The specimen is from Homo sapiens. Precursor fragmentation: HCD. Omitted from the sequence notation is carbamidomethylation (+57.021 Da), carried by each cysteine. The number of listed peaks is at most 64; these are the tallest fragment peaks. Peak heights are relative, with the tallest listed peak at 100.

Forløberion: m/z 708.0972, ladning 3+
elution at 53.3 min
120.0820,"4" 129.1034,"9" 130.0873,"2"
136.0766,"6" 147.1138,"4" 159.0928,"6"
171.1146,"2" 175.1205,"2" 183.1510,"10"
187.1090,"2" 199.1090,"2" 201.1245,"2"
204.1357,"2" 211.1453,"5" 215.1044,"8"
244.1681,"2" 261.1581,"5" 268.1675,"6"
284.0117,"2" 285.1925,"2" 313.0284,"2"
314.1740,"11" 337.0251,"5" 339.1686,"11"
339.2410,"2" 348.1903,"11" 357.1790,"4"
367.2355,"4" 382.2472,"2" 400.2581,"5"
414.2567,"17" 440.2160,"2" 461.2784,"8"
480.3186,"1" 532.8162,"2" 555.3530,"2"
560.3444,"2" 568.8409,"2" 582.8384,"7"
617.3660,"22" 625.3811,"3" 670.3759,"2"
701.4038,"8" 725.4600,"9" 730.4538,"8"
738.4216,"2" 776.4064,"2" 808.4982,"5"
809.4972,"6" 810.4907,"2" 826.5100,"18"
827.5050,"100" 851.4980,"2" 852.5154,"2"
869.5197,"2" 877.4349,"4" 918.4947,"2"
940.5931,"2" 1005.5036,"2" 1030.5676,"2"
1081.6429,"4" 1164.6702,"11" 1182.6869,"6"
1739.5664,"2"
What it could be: {"VLTLKGLTPTGTLPLGVLSGGK": 0.90}
Modifications: none | Molecular formula: C97H172N24O28 | Mass error: -3.5 ppm | Backbone bonds with an ion: 10 of 21 | From protein: Serine/threonine-protein phosphatase 2B catalytic subunit gamma isoform (PPP3CC, P48454) | Taxon: Homo sapiens | Order not shown by the fragments: V1-T12
Interpreted peaks: 129.1034: y1-H2O, 130.0873: y1-NH3, 147.1138: y1, 171.1146: GL internal, 183.1510: LP-CO internal, 187.1090: y2-NH3, 199.1090: TP internal, 201.1245: LS internal, 204.1357: y2, 211.1453: LP internal, 261.1581: y3, 268.1675: PLG internal, 348.1903: y4, 357.1790: TPTG internal, 367.2355: PLGV internal, 400.2581: TLKG internal, 414.2567: y9^2, 461.2784: y5, 480.3186: PLGVL internal, 560.3444: y6, 617.3660: y7, 730.4538: y8, 809.4972: y9-H2O, 827.5050: y9, 940.5931: y10, 1081.6429: y12-NH3, 1182.6869: y13-NH3